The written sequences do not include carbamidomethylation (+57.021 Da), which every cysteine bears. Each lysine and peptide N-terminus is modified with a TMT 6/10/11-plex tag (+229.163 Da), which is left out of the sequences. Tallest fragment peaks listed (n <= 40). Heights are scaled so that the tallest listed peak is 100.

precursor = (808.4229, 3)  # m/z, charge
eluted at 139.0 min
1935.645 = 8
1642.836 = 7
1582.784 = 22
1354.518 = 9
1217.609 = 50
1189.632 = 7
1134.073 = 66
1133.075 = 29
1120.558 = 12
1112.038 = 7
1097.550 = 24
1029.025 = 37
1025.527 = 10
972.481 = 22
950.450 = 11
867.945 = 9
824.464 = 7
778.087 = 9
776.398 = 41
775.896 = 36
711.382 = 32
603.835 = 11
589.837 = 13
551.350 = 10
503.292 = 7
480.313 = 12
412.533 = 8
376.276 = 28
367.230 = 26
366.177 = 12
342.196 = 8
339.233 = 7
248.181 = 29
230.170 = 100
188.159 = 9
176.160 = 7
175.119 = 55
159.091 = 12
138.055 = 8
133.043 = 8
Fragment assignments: [(175.12, "y1+"), (503.29, "y4+"), (950.45, "y7+"), (1120.56, "y9+"), (1217.61, "y10+"), (972.48, "y16++"), (1029.03, "y17++"), (367.23, "b1+"), (480.31, "b2+"), (551.35, "b3+"), (711.38, "b4+"), (824.46, "b5+"), (603.84, "b8++"), (867.95, "b13++"), (1582.78, "y13-NH3+"), (1189.63, "b8-NH3+"), (339.23, "a1+"), (133.04, "C(cam) immonium"), (159.09, "W immonium"), (230.17, "cleaved tag")]
Ranking:
* HLACLPREPGLCTWQSLR | 0.99
Modifications: only the fixed ones
Elemental formula: C103[13C]4H172N31[15N]O28S2
Calculated monoisotopic mass: 2422.2565 Da
Matched intensity: 56%
Backbone bonds with an ion: 11 of 17
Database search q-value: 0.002
Residues whose order the peaks leave open: P6-E8, G10-L11, C12-T13, Q15-L17

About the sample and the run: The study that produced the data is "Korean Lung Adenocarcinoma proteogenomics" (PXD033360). The analysed material came from Homo sapiens. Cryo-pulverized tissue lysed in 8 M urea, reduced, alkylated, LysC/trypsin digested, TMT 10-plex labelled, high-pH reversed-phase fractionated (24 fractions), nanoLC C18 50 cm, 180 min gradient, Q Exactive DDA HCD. Proteolytic enzyme: trypsin. Spectra were acquired by HCD fragmentation; the instrument was Q Exactive.